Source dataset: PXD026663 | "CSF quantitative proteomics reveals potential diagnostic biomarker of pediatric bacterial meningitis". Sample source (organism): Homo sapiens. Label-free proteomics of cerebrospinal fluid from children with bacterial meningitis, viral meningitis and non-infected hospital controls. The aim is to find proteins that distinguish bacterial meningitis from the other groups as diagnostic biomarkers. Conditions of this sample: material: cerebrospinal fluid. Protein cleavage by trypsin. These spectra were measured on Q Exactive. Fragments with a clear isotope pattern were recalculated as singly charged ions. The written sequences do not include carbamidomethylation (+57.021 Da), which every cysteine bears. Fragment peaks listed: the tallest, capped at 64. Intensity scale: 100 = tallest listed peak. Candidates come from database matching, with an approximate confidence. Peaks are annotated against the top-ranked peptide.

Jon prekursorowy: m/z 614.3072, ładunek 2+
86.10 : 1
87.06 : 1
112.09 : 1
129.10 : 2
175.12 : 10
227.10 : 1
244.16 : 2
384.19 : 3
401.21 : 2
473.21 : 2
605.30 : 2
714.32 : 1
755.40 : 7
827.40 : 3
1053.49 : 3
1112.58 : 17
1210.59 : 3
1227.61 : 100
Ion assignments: imm(L/I) = 86.10, imm(N) = 87.06, imm(R-NH3) = 112.09, y1 = 175.12, y3-NH3 = 384.19, y3 = 401.21, b4 = 473.21, p-H2O++ = 605.30, b7 = 714.32, y7 = 755.40, b8 = 827.40, b10 = 1053.49, y10 = 1112.58, p = 1227.61
Candidate: DSNRPSGIPER 99%
Modifications: none; Molecular formula: C49H82N18O19; Monoisotopic mass: 1226.6004 Da; Mass error: -0.4 ppm; Bonds covered: 5 of 10; Stretches of unproven order: S2-R4, P5-G7, P9-E10